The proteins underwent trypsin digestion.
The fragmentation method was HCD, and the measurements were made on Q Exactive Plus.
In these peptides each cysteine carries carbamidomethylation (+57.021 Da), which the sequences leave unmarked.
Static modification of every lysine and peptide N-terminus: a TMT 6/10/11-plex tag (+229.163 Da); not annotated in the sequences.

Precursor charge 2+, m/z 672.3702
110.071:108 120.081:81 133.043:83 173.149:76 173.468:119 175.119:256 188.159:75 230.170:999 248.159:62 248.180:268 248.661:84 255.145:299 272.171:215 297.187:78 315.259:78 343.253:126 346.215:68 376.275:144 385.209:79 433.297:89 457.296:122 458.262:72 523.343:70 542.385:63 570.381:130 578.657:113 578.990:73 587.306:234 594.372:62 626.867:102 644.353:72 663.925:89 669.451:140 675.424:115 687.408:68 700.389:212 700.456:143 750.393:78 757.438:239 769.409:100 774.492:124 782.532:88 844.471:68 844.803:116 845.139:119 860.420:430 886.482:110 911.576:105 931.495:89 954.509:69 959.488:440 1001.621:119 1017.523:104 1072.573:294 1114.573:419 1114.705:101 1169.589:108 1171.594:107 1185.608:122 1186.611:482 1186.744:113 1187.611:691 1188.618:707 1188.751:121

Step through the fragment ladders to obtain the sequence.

At charge 2+, a precursor m/z of 672.3702 gives a neutral mass of 1342.726 Da.

y series, read from the C-terminus, starting from water plus a proton (19.018):
y1 175.119: +156.101 = R
y2 272.171: +97.052 = P
y ion 644.353: +372.182 = an unassigned stretch
y ion 757.438: +113.085 = L/I
y ion 886.482: +129.044 = E
y ion 1017.523: +131.041 = M
What remains between the final y ion and the whole peptide (MH+)? 326.21 = P with the terminal +229.16

b ladder as read from the N-terminus, with a proton (1.007) as the base:
b2 458.262: +457.255 = a gap (could be D + L/I, or E + V, or M + P, or N + N, after taking off the terminal +229.16, in either order)
b3 587.306: +129.044 = E
b4 700.389: +113.083 = L/I
b5 860.420: +160.031 = C(+57.02)
b6 959.488: +99.068 = V
b7 1072.573: +113.085 = L/I
From: last b ion; to: whole peptide (MH+ - H2O); difference: 253.15 = a gap (could be P + R, in either order)

The match is PMEICVIPR (calculated mass 1342.730 Da). Note that the steps do not separate L from I.

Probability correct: 99%
Fragment assignments: 175.119 -> y1, 272.171 -> y2, 644.353 -> y5, 757.438 -> y6, 886.482 -> y7, 1017.523 -> y8, 458.262 -> b2, 587.306 -> b3, 700.389 -> b4, 860.420 -> b5, 959.488 -> b6, 1072.573 -> b7, 255.145 -> y2-NH3, 931.495 -> a6, 133.043 -> imm(C(cam)), 230.170 -> cleaved tag